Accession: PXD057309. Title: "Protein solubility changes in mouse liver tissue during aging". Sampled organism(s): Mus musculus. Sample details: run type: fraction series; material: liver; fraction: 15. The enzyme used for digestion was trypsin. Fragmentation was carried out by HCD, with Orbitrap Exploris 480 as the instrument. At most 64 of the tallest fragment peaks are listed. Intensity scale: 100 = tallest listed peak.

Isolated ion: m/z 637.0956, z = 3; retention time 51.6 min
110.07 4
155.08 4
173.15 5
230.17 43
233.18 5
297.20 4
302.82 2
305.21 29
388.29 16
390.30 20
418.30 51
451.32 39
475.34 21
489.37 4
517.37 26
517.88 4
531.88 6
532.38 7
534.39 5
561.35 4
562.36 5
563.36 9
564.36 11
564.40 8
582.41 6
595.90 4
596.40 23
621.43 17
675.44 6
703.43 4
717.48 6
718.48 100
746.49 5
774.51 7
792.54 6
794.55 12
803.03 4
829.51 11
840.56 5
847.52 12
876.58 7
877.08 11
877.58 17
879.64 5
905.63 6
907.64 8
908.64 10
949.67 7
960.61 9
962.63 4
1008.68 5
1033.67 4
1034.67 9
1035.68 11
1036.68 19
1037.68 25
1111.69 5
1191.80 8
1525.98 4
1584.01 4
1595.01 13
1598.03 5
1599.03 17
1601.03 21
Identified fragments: 451.32 = y1 +K[TMTpro], 564.40 = y2 +L, 621.43 = y3 +G, 718.48 = y4 +P, 847.52 = y5 +E, 960.61 = y6 +L, 746.49 = y8²⁺ +VK[TMTpro], 418.30 = b1 +[TMTpro]-L, 517.37 = b2 +V, 949.67 = b3 +K[TMTpro], 475.34 = b3²⁺, 531.88 = b4²⁺ +L, 1191.80 = b5 +E, 596.40 = b5²⁺, 829.51 = y5-H2O, 390.30 = a1, 489.37 = a2, 155.08 = internal-PG, 532.38 = internal-VK[TMTpro], 675.44 = internal-K[TMTpro]LE, 774.51 = internal-VK[TMTpro]LE, 305.21 = cleaved tag
Interpretation: [TMTpro]-LVK[TMTpro]LEPGLK[TMTpro]
Conf.: firm
Calculated mass: 1908.2594 Da
Explained intensity: 53%
Source protein: Hydroxyacylglutathione hydrolase, mitochondrial (Hagh, Q99KB8)
Location: 115-123
Organism: Mus musculus
Observed mass: 1908.265 Da